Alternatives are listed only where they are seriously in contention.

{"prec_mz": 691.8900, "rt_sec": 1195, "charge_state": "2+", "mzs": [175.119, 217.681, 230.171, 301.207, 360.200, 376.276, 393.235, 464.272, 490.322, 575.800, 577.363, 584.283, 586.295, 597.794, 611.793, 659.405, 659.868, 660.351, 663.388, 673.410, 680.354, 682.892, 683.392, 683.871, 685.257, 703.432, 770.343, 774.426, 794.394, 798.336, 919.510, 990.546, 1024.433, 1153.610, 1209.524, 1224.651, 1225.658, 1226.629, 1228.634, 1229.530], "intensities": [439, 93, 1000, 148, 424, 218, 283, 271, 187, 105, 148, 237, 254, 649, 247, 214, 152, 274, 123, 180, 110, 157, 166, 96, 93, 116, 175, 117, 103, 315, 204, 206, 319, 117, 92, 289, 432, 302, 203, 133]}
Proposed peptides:
* (tmt)-YASENVNK(tmt) | 0.99
Modifications: a TMT 6/10/11-plex tag on the N-terminus and a TMT 6/10/11-plex tag on K8; Share of listed intensity explained: 32%; Bonds covered: 6 of 7; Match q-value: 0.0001; Precursor neutral mass: 1381.765 Da; Residues whose order the peaks leave open: S3-E4
Assignments: 376.276 y1, 490.322 y2, 703.432 y4, 919.510 y6, 990.546 y7, 393.235 b1, 464.272 b2, 680.354 b4, 794.394 b5, 682.892 precursor-H2O²⁺, 230.171 whole tag, 683.392 precursor-H2O²⁺ iso1

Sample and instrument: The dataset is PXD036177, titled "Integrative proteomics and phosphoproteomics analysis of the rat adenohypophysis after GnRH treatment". Sample organism: Rattus norvegicus. The study asks how gonadotropin-releasing hormone (GnRH) stimulation changes protein abundance and protein phosphorylation in the rat adenohypophysis, in relation to FSH synthesis and secretion. Male rats received a GnRH analog (gonadorelin) or served as negative controls, three pooled replicates per group. Samples were TMT-labelled, combined, fractionated by high-pH HPLC and analysed for the proteome and an IMAC-enriched phosphoproteome. Experimental condition: material: adenohypophysis; multiplexed conditions: negative control and GnRH (gonadorelin) treated. Protease used: trypsin. Note that the data were acquired on Q Exactive HF with HCD fragmentation.